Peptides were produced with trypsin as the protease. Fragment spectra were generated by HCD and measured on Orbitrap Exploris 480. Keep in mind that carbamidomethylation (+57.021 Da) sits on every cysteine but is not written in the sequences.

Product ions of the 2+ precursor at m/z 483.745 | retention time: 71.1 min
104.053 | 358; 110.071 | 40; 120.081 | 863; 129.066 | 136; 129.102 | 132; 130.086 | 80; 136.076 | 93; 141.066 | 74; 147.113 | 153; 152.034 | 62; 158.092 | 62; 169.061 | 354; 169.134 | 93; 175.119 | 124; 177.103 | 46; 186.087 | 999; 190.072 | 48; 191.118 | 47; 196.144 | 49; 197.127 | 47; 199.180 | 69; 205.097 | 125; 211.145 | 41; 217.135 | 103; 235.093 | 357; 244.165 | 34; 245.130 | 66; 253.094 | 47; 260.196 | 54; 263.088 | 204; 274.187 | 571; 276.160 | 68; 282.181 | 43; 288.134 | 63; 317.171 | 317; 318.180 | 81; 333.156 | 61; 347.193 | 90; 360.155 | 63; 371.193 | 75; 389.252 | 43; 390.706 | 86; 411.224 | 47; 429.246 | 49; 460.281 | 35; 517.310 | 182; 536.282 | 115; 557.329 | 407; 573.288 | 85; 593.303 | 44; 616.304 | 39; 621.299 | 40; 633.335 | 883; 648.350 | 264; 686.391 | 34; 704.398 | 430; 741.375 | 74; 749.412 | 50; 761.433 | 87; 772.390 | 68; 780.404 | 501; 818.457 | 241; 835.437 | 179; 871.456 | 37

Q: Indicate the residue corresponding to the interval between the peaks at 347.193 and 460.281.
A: Difference 113.088, in line with leucine or isoleucine (L/I) (residue mass 113.084).

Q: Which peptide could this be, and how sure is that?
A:
1. MMFPLAEK (confidence 99%)

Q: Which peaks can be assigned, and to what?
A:
M immonium	104.05
F immonium	120.08
y1-H2O	129.10
y1-NH3	130.09
y1	147.11
a2	235.09
b2	263.09
PLA internal	282.18
y3	347.19
PLAE internal	411.22
FPLA internal	429.25
y4	460.28
y5	557.33
y6-H2O	686.39
y6	704.40
y7	835.44
Likely co-fragmented peptide: FGLMQITR (2+, m/z 483.26): y1 175.12, b2 205.10, b3 318.18, y3 389.25, y4 517.31, y5 648.35, y6 761.43, y7 818.46